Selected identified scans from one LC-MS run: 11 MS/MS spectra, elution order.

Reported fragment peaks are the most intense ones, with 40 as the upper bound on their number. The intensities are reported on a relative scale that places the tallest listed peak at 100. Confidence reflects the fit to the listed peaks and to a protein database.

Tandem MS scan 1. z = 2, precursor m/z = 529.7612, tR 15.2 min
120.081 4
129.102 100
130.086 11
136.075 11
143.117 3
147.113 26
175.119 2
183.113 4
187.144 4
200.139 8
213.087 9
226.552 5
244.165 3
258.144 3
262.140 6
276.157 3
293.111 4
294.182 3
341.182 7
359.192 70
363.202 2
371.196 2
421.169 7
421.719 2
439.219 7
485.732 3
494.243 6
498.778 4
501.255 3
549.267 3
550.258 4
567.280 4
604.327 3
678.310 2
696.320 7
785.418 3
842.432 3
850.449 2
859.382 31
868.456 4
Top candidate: AKYEQYEK - very strong
Modified residues: none | Matched intensity: 61% | Taxon: Fervidobacterium pennivorans | Order not fixed by the main ion series: none
Identified fragments: 147.113 [y1], 276.157 [y2], 439.219 [y3], 567.280 [y4], 696.320 [y5], 859.382 [y6], 494.243 [y7++], 200.139 [b2], 363.202 [b3], 129.102 [y1-H2O], 130.086 [y1-NH3], 258.144 [y2-H2O], 549.267 [y4-H2O], 678.310 [y5-H2O], 485.732 [y7-NH3++], 183.113 [b2-NH3], 421.169 [int. YEQ], 136.075 [immonium Y]

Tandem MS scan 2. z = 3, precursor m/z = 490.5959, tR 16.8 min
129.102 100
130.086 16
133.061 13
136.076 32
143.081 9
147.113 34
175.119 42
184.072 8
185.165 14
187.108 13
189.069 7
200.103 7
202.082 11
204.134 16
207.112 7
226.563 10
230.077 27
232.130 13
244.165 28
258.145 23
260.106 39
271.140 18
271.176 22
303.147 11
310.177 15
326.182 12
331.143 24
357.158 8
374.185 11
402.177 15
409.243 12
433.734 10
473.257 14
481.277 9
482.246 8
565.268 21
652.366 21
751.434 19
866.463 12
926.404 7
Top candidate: VLKPEDKHFGDGK - strong
Modified residues: none | Matched intensity: 29% | Taxon: Fervidobacterium pennivorans | Order not fixed by the main ion series: V1-K3, P4-D11
Identified fragments: 147.113 [y1], 204.134 [y2], 565.268 [y10++], 129.102 [y1-H2O], 130.086 [y1-NH3], 187.108 [y2-NH3], 185.165 [a2]
Probably co-isolated: NDVDKVYK (2+), giving 230.077 [b2], 310.177 [y2], 409.243 [y3], 652.366 [y5], 751.434 [y6], 866.463 [y7]

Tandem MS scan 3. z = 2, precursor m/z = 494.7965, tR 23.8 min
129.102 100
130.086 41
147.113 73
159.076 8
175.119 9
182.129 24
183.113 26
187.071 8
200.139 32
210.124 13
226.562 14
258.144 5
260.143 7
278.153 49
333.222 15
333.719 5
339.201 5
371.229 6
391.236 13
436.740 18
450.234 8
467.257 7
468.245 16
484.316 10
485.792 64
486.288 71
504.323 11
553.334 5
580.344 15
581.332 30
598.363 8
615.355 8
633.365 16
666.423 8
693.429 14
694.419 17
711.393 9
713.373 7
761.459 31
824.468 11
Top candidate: QVKEIIMK - very strong
Modified residues: none | Matched intensity: 79% | Taxon: Fervidobacterium pennivorans | Order not fixed by the main ion series: Q1-V2
Identified fragments: 147.113 [y1], 278.153 [y2], 391.236 [y3], 504.323 [y4], 633.365 [y5], 761.459 [y6], 129.102 [y1-H2O], 130.086 [y1-NH3], 260.143 [y2-H2O], 615.355 [y5-H2O], 210.124 [b2-H2O], 339.201 [b3-NH3], 467.257 [b4-H2O], 468.245 [b4-NH3], 580.344 [b5-H2O], 581.332 [b5-NH3], 693.429 [b6-H2O], 694.419 [b6-NH3], 824.468 [b7-H2O], 200.139 [a2], 485.792 [p-H2O++], 486.288 [p-NH3++], 258.144 [int. KE], 371.229 [int. KEI], 484.316 [int. KEII]

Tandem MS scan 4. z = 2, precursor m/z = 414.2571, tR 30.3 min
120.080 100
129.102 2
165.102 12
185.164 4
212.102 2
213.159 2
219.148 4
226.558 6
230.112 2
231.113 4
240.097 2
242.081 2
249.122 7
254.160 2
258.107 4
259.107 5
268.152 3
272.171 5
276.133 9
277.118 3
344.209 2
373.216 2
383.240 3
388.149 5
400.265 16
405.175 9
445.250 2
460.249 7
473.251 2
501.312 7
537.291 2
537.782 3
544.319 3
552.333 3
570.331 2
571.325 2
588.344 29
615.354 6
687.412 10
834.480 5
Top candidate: VLAVVGNR - strong
Modified residues: none | Matched intensity: 6% | Taxon: Fervidobacterium pennivorans | Order not fixed by the main ion series: V1-L2, V5-R8
Identified fragments: 445.250 [y4], 544.319 [y5], 615.354 [y6], 213.159 [b2], 185.164 [a2]
Probably co-isolated: FQEFVSTPRK (3+), giving 276.133 [b2], 400.265 [y3], 405.175 [b3], 501.312 [y4], 588.344 [y5], 687.412 [y6], 834.480 [y7]

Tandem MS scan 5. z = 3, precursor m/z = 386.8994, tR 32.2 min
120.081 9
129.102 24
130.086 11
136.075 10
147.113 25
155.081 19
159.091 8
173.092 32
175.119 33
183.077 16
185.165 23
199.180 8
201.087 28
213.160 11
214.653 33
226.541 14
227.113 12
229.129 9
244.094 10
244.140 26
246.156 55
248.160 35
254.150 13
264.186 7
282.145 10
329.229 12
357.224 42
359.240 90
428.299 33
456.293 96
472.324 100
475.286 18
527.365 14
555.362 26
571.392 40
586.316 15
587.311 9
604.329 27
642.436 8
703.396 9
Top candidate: SRLVVENLTK - very strong
Modified residues: none | Matched intensity: 42% | Taxon: Fervidobacterium pennivorans | Order not fixed by the main ion series: S1-R2, N7-L8
Identified fragments: 147.113 [y1], 248.160 [y2], 475.286 [y4], 604.329 [y5], 703.396 [y6], 244.140 [b2], 357.224 [b3], 456.293 [b4], 555.362 [b5], 129.102 [y1-H2O], 130.086 [y1-NH3], 586.316 [y5-H2O], 227.113 [b2-NH3], 329.229 [a3], 428.299 [a4], 527.365 [a5]

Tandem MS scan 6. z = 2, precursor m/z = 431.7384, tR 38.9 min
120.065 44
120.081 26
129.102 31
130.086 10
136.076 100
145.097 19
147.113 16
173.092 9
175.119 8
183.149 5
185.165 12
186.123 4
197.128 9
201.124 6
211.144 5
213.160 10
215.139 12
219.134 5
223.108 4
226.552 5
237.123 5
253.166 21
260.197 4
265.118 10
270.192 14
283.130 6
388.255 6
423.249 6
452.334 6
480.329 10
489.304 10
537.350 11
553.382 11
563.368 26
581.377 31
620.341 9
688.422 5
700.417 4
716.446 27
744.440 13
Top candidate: ELMTGALK - strong
Modified residues: none | Matched intensity: 17% | Taxon: Fervidobacterium pennivorans | Order not fixed by the main ion series: E1-L2, G5-A6
Identified fragments: 147.113 [y1], 260.197 [y2], 388.255 [y4], 489.304 [y5], 620.341 [y6], 129.102 [y1-H2O], 130.086 [y1-NH3], 215.139 [a2]

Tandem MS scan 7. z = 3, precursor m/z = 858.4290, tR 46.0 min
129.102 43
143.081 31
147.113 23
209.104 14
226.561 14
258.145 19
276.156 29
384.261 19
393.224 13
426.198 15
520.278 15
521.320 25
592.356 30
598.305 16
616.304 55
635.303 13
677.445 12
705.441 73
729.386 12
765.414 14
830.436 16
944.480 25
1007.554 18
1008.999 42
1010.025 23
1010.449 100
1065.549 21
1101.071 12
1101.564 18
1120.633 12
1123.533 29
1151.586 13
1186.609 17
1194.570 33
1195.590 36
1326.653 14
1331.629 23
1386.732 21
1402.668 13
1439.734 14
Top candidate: AAETALGYC[+57.0215]HITVNKNTIPNETR - very strong
Modified residues: carbamidomethylation on C9 | Matched intensity: 27% | Taxon: Fervidobacterium pennivorans | Order not fixed by the main ion series: T4-A5, G7-I11, T12-V13, N14-K15, P19-R23
Identified fragments: 616.304 [y5], 729.386 [y6], 830.436 [y7], 944.480 [y8], 1186.609 [y10], 1386.732 [y12], 1008.999 [y17++], 1065.549 [y18++], 1151.586 [y20++], 143.081 [b2], 426.198 [b5-H2O]
Probably co-isolated: KAIAHAIPYDDMLEK (2+), giving 147.113 [y1], 276.156 [y2], 384.261 [b4], 520.278 [y4], 521.320 [b5], 592.356 [b6], 635.303 [y5], 705.441 [b7], 1010.449 [y8], 1123.533 [y9], 1194.570 [y10], 1326.653 [b12], 1331.629 [y11], 1402.668 [y12], 1439.734 [b13]

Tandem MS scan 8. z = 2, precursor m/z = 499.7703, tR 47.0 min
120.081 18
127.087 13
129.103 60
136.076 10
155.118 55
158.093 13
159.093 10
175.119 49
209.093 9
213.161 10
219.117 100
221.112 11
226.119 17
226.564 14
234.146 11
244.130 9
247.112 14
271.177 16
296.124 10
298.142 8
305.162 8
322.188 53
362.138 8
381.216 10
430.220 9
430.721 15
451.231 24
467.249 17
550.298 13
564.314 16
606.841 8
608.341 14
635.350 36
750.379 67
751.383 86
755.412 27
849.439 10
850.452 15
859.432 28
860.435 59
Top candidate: DKFGGIFSK - strong
Modified residues: none | Matched intensity: 17% | Taxon: Fervidobacterium pennivorans | Order not fixed by the main ion series: D1-K2, G4-I6, S8-K9
Identified fragments: 234.146 [y2], 381.216 [y3], 608.341 [y6], 755.412 [y7], 244.130 [b2], 129.103 [y1-H2O], 226.119 [b2-H2O], 120.081 [immonium F]
Probably co-isolated: M[+15.9949]VDAIEFR (2+), giving 175.119 [y1], 247.112 [b2], 322.188 [y2], 362.138 [b3], 451.231 [y3], 564.314 [y4], 635.350 [y5], 750.379 [y6]

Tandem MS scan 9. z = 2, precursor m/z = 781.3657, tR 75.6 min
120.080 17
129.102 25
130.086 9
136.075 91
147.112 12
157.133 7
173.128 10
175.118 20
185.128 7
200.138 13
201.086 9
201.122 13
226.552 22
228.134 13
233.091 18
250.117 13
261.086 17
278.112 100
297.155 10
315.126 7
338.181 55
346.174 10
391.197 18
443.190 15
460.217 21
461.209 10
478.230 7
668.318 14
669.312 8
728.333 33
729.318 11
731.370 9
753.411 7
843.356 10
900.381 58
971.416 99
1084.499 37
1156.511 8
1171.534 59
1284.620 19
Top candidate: YNLSIAGDFQDYR - very strong
Modified residues: none | Matched intensity: 78% | Taxon: Fervidobacterium pennivorans | Order not fixed by the main ion series: Y1-N2, F9-D11
Identified fragments: 175.118 [y1], 338.181 [y2], 728.333 [y5], 843.356 [y6], 900.381 [y7], 971.416 [y8], 1084.499 [y9], 1171.534 [y10], 1284.620 [y11], 278.112 [b2], 391.197 [b3], 478.230 [b4], 261.086 [b2-NH3], 460.217 [b4-H2O], 250.117 [a2], 157.133 [int. IA-CO], 173.128 [int. LS-CO], 185.128 [int. IA], 200.138 [int. NL-CO], 201.122 [int. LS], 228.134 [int. NL], 120.080 [immonium F], 136.075 [immonium Y]

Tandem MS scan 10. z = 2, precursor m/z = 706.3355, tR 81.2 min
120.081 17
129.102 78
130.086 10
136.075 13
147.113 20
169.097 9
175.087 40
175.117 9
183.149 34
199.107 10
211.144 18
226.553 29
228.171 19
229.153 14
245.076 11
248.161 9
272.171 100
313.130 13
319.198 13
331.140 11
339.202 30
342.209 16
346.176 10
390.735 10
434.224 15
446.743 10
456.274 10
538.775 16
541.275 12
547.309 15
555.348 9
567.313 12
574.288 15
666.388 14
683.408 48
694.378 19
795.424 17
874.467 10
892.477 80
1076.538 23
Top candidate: APGFDNLFYDPR - strong
Modified residues: none | Matched intensity: 17% | Taxon: Fervidobacterium pennivorans | Order not fixed by the main ion series: A1-P2, G3-D10
Identified fragments: 175.117 [y1], 272.171 [y2], 169.097 [b2], 120.081 [immonium F], 136.075 [immonium Y]

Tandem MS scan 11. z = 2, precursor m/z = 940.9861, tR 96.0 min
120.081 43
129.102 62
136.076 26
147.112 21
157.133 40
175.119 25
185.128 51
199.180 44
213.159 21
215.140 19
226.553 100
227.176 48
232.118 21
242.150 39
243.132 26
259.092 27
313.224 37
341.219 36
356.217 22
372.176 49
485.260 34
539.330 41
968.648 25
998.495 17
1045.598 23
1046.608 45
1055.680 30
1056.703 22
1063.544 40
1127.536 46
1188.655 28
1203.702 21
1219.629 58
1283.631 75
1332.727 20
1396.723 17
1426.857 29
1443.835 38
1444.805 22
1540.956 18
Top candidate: ILEELGVEDTAM[+15.9949]YLLR - strong
Modified residues: oxidation on M12 | Matched intensity: 36% | Taxon: Fervidobacterium pennivorans | Order not fixed by the main ion series: G6-V7, E8-D9, T10-L15
Identified fragments: 175.119 [y1], 1127.536 [y9], 1283.631 [y11], 1396.723 [y12], 227.176 [b2], 356.217 [b3], 485.260 [b4], 998.495 [b9], 1063.544 [y9-CH4SO], 1219.629 [y11-CH4SO], 199.180 [a2], 372.176 [int. LEE], 136.076 [immonium Y]

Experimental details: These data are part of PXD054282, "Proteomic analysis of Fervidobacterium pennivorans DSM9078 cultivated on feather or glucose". Organism(s): Fervidobacterium pennivorans DSM 9078. Conditions of this sample: strain: DSM 9078; genome: CP003260. Digestion was done with trypsin. Instrument = Orbitrap Exploris 480.